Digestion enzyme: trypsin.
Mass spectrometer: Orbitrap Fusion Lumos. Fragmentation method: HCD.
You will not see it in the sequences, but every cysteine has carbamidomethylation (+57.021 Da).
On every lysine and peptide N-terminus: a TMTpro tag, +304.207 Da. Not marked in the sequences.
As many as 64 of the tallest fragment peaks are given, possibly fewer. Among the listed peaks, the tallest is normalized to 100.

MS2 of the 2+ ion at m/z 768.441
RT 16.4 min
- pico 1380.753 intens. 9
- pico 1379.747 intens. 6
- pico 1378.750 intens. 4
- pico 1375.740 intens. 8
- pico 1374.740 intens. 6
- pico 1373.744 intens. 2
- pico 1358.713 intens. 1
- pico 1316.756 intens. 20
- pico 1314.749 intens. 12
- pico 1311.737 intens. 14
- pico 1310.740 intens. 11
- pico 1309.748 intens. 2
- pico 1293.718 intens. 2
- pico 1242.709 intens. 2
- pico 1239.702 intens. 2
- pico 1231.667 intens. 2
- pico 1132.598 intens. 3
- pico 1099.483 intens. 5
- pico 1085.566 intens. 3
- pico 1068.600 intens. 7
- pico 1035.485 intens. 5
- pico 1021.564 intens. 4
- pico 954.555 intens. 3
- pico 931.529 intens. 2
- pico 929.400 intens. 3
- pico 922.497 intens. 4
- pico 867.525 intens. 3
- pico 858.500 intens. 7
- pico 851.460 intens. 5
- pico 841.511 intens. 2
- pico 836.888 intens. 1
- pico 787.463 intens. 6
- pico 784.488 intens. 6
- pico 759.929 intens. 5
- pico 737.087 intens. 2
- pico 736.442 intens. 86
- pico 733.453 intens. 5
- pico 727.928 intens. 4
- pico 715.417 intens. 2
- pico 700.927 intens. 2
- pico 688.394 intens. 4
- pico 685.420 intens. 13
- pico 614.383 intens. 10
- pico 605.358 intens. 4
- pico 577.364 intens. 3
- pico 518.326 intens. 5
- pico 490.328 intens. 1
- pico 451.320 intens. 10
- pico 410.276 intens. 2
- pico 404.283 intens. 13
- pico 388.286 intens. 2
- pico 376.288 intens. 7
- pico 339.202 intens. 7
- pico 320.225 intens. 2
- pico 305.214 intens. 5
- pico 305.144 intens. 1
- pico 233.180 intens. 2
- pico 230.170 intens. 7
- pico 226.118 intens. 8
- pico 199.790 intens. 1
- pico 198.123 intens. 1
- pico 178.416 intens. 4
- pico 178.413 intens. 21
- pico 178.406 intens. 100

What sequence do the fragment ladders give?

Taking the precursor at m/z 768.441 with its charge of 2+, we get a neutral mass of 1534.867 Da.

y series (read from the C-terminus; start 19.018, water plus a proton):
y1 451.320: +432.302 = K(+304.21)
y2 614.383: +163.063 = Y
y3 685.420: +71.037 = A
y4 784.488: +99.068 = V
y5 931.529: +147.041 = M(+15.99)
y7 1132.598: +201.069 = tentatively N + S, order unknown
MH+ exceeds the last y ion by 403.28, corresponding to V with the terminal +304.21

b series from the N-terminal end, starting value H+ (1.007):
b1 404.283: +403.276 = V with the terminal +304.21
b2 518.326: +114.043 = N
b3 605.358: +87.032 = S
b5 851.460: +246.102 = tentatively M(+15.99) + V, order unknown
b6 922.497: +71.037 = A
b7 1085.566: +163.069 = Y
How far from the last b ion to MH+ minus water? 432.30 = K(+304.21)

Calculated mass 1534.867 Da; matched peptide VNSM[Oxidation]VAYK.

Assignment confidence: confident, 99%
Labelled peaks:
305.214	cleaved tag
376.288	a1
404.283	b1
451.320	y1
490.328	a2
518.326	b2
577.364	a3
605.358	b3
614.383	y2
685.420	y3
688.394	b4-CH4SO
736.442	precursor-CH4SO²⁺
759.929	precursor-NH3²⁺
784.488	y4
787.463	b5-CH4SO
851.460	b5
858.500	b6-CH4SO
867.525	y5-CH4SO
922.497	b6
931.529	y5
954.555	y6-CH4SO
1021.564	b7-CH4SO
1068.600	y7-CH4SO
1085.566	b7
1132.598	y7